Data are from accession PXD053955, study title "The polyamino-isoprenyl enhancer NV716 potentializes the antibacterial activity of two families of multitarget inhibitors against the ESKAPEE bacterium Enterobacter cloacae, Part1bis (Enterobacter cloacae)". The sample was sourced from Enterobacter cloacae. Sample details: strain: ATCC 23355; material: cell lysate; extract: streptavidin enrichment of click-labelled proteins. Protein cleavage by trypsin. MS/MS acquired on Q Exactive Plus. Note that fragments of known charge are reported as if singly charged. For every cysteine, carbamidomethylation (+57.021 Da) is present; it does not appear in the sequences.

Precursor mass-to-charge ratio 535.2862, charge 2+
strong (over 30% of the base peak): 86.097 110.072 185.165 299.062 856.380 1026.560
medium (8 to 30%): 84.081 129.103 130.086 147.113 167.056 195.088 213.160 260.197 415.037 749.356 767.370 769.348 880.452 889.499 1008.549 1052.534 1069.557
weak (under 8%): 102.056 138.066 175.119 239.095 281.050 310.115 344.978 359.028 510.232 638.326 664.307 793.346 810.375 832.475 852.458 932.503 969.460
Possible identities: {"HGDSLK[Carbamyl]EIK": "very likely, 90%"}
Molecular formula: C45H76N14O16
Theoretical neutral mass: 1068.5564 Da
Error: +1.4 ppm
Matched intensity: 33%
Backbone bonds with an ion: 6 of 8
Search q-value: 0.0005
Protein: Keratin, type II cytoskeletal 2 epidermal (KRT2, P35908)
Precursor neutral mass: 1068.558 Da
Stretches of unproven order: S4-L5, K6-E7
Peak identities:
147.113: y1
260.197: y2
932.503: y8
195.088: b2
310.115: b3
510.232: b5
810.375: b7
129.103: y1-H2O
130.086: y1-NH3
664.307: b6-NH3
793.346: b7-NH3
84.081: K-NH3 immonium
86.097: L/I immonium
102.056: E immonium
110.072: H immonium